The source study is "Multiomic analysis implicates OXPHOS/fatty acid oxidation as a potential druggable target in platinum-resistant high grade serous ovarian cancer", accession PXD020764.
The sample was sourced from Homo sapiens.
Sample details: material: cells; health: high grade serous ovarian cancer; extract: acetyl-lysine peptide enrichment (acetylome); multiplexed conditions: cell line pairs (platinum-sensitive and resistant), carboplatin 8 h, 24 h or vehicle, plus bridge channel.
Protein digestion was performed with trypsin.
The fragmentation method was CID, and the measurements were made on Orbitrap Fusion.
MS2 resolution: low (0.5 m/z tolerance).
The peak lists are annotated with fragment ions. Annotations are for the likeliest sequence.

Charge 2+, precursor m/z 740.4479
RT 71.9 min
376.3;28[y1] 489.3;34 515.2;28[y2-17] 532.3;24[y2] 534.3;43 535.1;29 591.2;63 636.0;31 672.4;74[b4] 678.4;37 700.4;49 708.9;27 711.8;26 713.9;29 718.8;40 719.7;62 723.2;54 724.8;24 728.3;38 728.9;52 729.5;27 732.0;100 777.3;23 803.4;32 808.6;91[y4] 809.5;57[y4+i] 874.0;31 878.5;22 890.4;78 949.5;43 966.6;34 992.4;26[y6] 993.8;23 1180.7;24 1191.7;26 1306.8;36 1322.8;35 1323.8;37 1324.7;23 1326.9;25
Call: (+229.16)-EELAYLRK(+229.16)
Est. probability: 0.90
Modified residues: a TMT 6/10/11-plex tag on the N-terminus and a TMT 6/10/11-plex tag on K8
Elemental formula: C62[13C]8H116N14[15N]2O18
Monoisotopic mass: 1478.8863 Da
Error: -3.4 ppm
Explained intensity: 21%
Bond coverage: 4 of 7
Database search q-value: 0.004
Precursor neutral mass: 1478.881 Da